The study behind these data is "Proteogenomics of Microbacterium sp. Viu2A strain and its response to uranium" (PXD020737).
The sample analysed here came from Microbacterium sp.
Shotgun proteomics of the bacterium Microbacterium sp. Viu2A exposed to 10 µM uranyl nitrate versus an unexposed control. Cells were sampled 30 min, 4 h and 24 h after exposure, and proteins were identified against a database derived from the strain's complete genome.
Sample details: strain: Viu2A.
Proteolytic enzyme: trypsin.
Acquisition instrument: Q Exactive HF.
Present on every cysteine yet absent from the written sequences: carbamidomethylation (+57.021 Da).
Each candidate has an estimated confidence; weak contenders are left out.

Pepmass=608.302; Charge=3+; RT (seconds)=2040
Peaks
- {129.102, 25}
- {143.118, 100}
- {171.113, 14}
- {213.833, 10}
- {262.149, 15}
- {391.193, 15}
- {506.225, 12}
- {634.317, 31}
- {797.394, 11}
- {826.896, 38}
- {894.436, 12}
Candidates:
* AVDADRITSPYKDESR (highly likely, 90%)
PTMs: none
Elemental formula: C76H123N23O29
Calculated mass: 1821.8857 Da
Matched intensity: 87%
Bond coverage: 7 of 15
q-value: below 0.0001
Neutral mass: 1821.884 Da
Marked peaks: 262.149 = y2+, 391.193 = y3+, 506.225 = y4+, 634.317 = y5+, 797.394 = y6+, 894.436 = y7+, 826.896 = y14++, 171.113 = b2+, 143.118 = a2+